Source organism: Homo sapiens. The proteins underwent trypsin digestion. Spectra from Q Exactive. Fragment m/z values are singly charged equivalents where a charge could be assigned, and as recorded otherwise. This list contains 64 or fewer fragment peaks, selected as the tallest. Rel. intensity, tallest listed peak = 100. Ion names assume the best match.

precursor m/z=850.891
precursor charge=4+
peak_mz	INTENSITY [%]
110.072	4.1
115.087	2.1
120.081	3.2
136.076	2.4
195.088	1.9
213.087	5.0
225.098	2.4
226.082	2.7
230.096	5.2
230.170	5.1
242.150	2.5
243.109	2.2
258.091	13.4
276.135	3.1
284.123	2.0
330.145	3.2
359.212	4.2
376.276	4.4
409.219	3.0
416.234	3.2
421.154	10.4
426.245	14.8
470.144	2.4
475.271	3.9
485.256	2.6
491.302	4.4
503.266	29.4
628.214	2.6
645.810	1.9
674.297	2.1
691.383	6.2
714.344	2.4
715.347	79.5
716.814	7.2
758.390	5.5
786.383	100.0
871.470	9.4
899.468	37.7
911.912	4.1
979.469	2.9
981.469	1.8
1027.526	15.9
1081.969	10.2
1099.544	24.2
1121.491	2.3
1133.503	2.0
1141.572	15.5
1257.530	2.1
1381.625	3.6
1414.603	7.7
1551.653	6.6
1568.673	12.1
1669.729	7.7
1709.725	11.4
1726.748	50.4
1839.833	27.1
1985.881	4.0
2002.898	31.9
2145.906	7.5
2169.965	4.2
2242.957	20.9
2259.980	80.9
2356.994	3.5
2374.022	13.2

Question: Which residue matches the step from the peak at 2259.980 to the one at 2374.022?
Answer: The gap comes to 114.042. The residue that fits is asparagine (N), residue mass 114.043.

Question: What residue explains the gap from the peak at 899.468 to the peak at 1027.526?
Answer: The gap equals 128.058 and corresponds to glutamine (Q), which has a residue mass of 128.059.

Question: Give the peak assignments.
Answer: 110.07 = imm H | 136.08 = imm Y | 195.09 = int(HG) | 213.09 = int(PD) | 230.10 = int(PC(cam)-CO) | 230.17 = intact tag | 242.15 = int(LQ) | 243.11 = int(QN) | 258.09 = int(PC(cam)) | 284.12 = int(PDA) | 359.21 = b1 | 409.22 = y4-NH3 | 416.23 = b2 | 421.15 = int(PC(cam)Y) | 426.25 = y4 | 470.14 = int(HGC(cam)D) | 475.27 = a3 | 485.26 = b3-H2O | 503.27 = b3 | 715.35 = b5 | 758.39 = a6 | 786.38 = b6 | 871.47 = a7 | 899.47 = b7 | 911.91 = y17-NH3 2+ | 981.47 = y9-NH3 | 1027.53 = b8 | 1081.97 = y19 2+ | 1099.54 = y10 | 1121.49 = y20-H2O 2+ | 1141.57 = b9 | 1381.63 = b11-NH3 | 1414.60 = y13-NH3 | 1551.65 = y14-NH3 | 1568.67 = y14 | 1669.73 = y15 | 1709.73 = y16-NH3 | 1726.75 = y16 | 1839.83 = y17 | 1985.88 = y18-NH3 | 2002.90 = y18 | 2145.91 = y19-NH3 | 2169.97 = b18-NH3 | 2242.96 = y20-NH3 | 2259.98 = y20 | 2356.99 = y21-NH3 | 2374.02 = y21

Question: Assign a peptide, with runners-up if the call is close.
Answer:
#1 (tmt)-EGSPDALQNPC(cam)YIGTHGC(cam)DTNAAC(cam)RPGPR	99%

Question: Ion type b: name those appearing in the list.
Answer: b1, b2, b3, b5, b6, b7, b8 and b9.

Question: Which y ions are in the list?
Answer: y4, y10, y14, y15, y16, y17, y18, y19, y20 and y21.

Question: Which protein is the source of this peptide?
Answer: Nidogen-1 (NID1, P14543), residues 662 to 690.

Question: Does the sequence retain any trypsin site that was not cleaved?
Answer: No missed sites.